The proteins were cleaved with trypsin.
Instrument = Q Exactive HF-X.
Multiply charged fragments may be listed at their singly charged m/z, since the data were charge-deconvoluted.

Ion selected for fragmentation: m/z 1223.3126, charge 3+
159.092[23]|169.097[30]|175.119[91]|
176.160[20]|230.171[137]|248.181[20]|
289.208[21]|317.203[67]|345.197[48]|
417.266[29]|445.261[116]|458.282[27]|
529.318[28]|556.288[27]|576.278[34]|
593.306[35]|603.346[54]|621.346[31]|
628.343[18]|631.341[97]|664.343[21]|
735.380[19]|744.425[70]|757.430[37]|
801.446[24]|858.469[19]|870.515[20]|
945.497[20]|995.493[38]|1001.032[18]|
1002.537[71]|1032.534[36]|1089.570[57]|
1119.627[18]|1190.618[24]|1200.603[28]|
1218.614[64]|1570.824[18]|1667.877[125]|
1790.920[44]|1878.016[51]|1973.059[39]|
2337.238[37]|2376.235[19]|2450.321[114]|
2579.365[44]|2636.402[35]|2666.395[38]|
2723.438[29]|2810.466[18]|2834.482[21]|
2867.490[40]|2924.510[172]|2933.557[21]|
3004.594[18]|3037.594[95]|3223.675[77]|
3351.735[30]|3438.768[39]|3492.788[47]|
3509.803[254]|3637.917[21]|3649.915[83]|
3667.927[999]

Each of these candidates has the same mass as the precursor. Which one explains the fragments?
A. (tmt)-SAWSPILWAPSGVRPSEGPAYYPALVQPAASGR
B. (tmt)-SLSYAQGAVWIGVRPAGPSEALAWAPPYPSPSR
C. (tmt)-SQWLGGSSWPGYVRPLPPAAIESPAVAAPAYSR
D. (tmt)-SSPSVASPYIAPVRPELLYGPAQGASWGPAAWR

C = (tmt)-SQWLGGSSWPGYVRPLPPAAIESPAVAAPAYSR. b and y ions matched to peaks: 3 for A, 4 for B, 35 for C and 4 for D.

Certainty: confident
Marked peaks: 175.119 = y1 | 593.306 = y5 | 664.343 = y6 | 735.380 = y7 | 1002.537 = y10 | 1089.570 = y11 | 1570.824 = y16 | 1667.877 = y17 | 1878.016 = y19 | 2636.402 = y25 | 2723.438 = y26 | 2810.466 = y27 | 2867.490 = y28 | 2924.510 = y29 | 3037.594 = y30 | 3223.675 = y31 | 3351.735 = y32 | 317.203 = b1 | 445.261 = b2 | 631.341 = b3 | 744.425 = b4 | 801.446 = b5 | 858.469 = b6 | 945.497 = b7 | 1032.534 = b8 | 1218.614 = b9 | 1790.920 = b14 | 1001.032 = b16^2 | 2337.238 = b20 | 2450.321 = b21 | 2579.365 = b22 | 2666.395 = b23 | 2834.482 = b25 | 2933.557 = b26 | 3004.594 = b27 | 576.278 = y5-NH3 | 1200.603 = b9-H2O | 289.208 = a1 | 417.266 = a2 | 603.346 = a3 | 1190.618 = a9 | 3667.927 = p | 169.097 = int. PA | 159.092 = imm. W | 230.171 = tag ion